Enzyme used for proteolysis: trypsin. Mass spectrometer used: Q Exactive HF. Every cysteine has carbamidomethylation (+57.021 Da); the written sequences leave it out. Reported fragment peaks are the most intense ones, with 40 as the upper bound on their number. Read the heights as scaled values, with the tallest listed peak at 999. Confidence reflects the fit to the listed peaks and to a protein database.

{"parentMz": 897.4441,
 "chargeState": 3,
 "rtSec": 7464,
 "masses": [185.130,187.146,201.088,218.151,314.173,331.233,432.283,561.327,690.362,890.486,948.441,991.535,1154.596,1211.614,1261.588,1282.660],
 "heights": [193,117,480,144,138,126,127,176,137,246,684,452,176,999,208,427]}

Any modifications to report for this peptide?
Yes - oxidation on M4.

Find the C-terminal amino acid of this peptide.
The residue is lysine (K).

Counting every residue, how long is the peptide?
The peptide is 25 residues long.

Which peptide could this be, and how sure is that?
ALGM(+15.99)TSEEILAEFAGYTSIEETLAK
Reliability: 99%

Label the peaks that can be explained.
y(2) +AK (218.151), y(3) +L (331.233), y(4) +T (432.283), y(5) +E (561.327), y(6) +E (690.362), y(8) +SI (890.486), y(9) +T (991.535), y(10) +Y (1154.596), y(11) +G (1211.614), y(12) +A (1282.660), b(2) +AL (185.130), b(9) (948.441), b(12) +LAE (1261.588), AE internal (201.088), LAE internal (314.173)

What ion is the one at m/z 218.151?
The ion y(2) gives the peak at m/z 218.151; it corresponds to the last 2 residues (AK), charge 1+.